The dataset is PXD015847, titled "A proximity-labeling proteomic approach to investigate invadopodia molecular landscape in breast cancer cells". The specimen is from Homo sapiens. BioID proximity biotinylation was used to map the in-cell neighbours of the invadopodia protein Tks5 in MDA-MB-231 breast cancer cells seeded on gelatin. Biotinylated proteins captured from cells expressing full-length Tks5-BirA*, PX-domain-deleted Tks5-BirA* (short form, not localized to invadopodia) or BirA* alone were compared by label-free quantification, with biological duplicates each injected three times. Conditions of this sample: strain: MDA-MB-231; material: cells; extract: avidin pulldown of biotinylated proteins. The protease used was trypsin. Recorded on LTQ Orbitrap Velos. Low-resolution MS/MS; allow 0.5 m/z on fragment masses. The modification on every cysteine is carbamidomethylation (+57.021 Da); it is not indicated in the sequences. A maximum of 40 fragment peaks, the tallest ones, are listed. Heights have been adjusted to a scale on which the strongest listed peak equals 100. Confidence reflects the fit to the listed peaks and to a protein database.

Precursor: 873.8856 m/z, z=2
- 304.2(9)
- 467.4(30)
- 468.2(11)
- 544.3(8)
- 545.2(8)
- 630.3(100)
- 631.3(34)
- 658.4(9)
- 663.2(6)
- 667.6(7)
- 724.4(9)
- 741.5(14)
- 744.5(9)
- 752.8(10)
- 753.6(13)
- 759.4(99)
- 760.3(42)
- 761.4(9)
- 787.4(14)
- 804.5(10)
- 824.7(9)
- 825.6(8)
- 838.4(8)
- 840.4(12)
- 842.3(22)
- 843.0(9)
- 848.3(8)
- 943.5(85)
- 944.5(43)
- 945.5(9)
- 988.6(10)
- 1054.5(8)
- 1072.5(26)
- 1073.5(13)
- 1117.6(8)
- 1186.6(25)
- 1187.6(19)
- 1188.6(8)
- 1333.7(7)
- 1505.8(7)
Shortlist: {"LEGNM[Oxidation]NEALEYYER": "99%"}
Elemental formula: C74H111N19O28S
Theoretical neutral mass: 1745.7567 Da
Mass error: -0.0 ppm
Intensity explained: 80%
Backbone bonds with an ion: 10 of 13
Precursor neutral mass: 1745.757 Da
Residues whose order the peaks leave open: L1-E2, A8-L9, E13-R14
Annotation:
- 304.2(9) [y2+]
- 467.4(30) [y3+]
- 468.2(11) [y3+ 13C]
- 544.3(8) [b5-NH3+]
- 545.2(8) [unassigned]
- 630.3(100) [y4+]
- 631.3(34) [y4+ 13C]
- 658.4(9) [b6-NH3+ or y10-H2O++]
- 663.2(6) [unassigned]
- 667.6(7) [y10++]
- 724.4(9) [y11++]
- 741.5(14) [unassigned]
- 744.5(9) [unassigned]
- 752.8(10) [y12++]
- 753.6(13) [unassigned]
- 759.4(99) [y5+]
- 760.3(42) [y5+ 13C]
- 761.4(9) [unassigned]
- 787.4(14) [b7-NH3+]
- 804.5(10) [b7+]
- 824.7(9) [unassigned]
- 825.6(8) [unassigned]
- 838.4(8) [unassigned]
- 840.4(12) [unassigned]
- 842.3(22) [unassigned]
- 843.0(9) [unassigned]
- 848.3(8) [unassigned]
- 943.5(85) [y7+]
- 944.5(43) [y7+ 13C]
- 945.5(9) [unassigned]
- 988.6(10) [b9+]
- 1054.5(8) [y8-H2O+]
- 1072.5(26) [y8+]
- 1073.5(13) [y8+ 13C]
- 1117.6(8) [b10+]
- 1186.6(25) [y9+]
- 1187.6(19) [y9+ 13C]
- 1188.6(8) [unassigned]
- 1333.7(7) [y10+]
- 1505.8(7) [unassigned]